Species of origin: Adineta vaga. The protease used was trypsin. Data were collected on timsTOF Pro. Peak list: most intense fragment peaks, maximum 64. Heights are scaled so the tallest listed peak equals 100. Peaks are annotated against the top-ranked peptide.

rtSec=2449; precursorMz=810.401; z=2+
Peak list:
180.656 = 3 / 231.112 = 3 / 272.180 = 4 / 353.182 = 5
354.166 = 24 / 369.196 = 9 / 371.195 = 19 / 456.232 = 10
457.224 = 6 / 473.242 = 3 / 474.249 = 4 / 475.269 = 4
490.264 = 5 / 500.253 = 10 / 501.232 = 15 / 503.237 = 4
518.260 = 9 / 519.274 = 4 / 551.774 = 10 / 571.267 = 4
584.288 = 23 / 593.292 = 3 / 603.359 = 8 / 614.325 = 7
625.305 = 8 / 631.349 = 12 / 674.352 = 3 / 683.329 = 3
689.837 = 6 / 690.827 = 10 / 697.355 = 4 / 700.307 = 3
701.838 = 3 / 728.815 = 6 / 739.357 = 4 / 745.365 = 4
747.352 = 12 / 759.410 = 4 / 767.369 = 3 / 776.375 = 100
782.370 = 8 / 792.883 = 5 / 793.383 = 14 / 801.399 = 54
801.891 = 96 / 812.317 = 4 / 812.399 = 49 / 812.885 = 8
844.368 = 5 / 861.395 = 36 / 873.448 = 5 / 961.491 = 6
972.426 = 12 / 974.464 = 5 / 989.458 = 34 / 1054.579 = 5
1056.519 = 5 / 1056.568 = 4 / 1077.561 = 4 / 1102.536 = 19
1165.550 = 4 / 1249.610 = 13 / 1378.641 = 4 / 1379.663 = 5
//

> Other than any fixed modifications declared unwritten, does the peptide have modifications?
No, there is none to report.

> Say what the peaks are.
353.182: b3-H2O; 354.166: b3-NH3; 369.196: y3; 371.195: b3; 456.232: y4; 490.264: a4; 500.253: b4-H2O; 501.232: b4-NH3; 518.260: b4; 551.774: y9^2; 584.288: y5; 614.325: b5-NH3; 625.305: y10^2; 631.349: b5; 689.837: y11^2; 747.352: y6; 759.410: b6; 801.399: parent-H2O^2; 801.891: parent-NH3^2; 844.368: y7-NH3; 861.395: y7; 873.448: b7; 972.426: y8-NH3; 989.458: y8; 1102.536: y9; 1249.610: y10; 1378.641: y11

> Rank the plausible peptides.
QLEFLQNYQSGHR [99%]

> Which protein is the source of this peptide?
Protein tyrosine phosphatase type IVA 3 (EDS130_LOCUS27156, A0A816AAW0, Adineta ricciae), residues 142 to 154.

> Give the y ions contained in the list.
y3, y4, y5, y6, y7, y8, y9, y10 and y11.

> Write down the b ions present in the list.
b3, b4, b5, b6 and b7.

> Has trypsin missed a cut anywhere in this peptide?
Zero.